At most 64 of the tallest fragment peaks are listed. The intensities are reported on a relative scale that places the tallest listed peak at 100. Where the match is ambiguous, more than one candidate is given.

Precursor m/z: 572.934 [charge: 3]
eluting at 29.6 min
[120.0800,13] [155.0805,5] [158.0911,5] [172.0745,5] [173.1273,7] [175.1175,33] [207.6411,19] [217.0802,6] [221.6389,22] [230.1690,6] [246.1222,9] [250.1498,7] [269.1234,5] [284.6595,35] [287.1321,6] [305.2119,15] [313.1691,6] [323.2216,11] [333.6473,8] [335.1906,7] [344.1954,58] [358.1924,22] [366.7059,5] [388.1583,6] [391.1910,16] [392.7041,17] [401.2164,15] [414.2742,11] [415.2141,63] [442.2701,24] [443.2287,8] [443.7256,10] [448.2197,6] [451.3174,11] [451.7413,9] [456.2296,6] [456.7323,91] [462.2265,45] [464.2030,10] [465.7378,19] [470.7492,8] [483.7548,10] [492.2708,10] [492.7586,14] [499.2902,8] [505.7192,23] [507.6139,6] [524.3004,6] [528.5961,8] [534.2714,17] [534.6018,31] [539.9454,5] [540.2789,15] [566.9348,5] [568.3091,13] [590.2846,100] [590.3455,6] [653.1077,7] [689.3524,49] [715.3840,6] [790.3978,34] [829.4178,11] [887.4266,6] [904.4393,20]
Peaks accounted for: 120.0800 [Imm-F], 158.0911 [y1-NH3+], 175.1175 [y1+], 217.0802 [internal SE], 221.6389 [b1++], 250.1498 [b2++], 284.6595 [b3-H3PO4++], 287.1321 [y2-NH3+], 305.2119 [whole tag], 333.6473 [b3++], 358.1924 [b4-H3PO4++], 391.1910 [y3+], 414.2742 [a1+], 415.2141 [b5-H3PO4++], 442.2701 [b1+], 462.2265 [y4+], 464.2030 [b5++], 465.7378 [b6-H3PO4++], 499.2902 [b2+], 505.7192 [b6-H2O++], 540.2789 [parent-H3PO4+++], 566.9348 [parent-H2O+++], 568.3091 [b3-H3PO4+], 590.2846 [y5+], 689.3524 [y6+], 715.3840 [b4-H3PO4+], 790.3978 [y7+], 829.4178 [b5-H3PO4+], 904.4393 [y8+]
Putative IDs: {"(+304.21)-HGS(+79.97)FNTVQASER": "99%"}
Mods: a TMTpro tag on the N-terminus and phosphorylation on S3
Elemental formula: C63[13C]7H111N20[15N]2O26P
Cleavages seen: 10 of 11
From protein: Transcription factor E2F7 (E2F7, Q96AV8)
Location: 408-419
Neutral mass: 1715.780 Da

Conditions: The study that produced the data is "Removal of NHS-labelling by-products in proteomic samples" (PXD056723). Species in the dataset: Homo sapiens and Bos taurus. Recorded for this sample: strain: Expi293; material: cell line tryptic peptides; treatment: pooled quench conditions; extract: phosphopeptide enriched (Zr IMAC); pooled channels: Tris, hydroxylamine, methylamine quench. Proteolysis: trypsin. Setup: Orbitrap Ascend, HCD.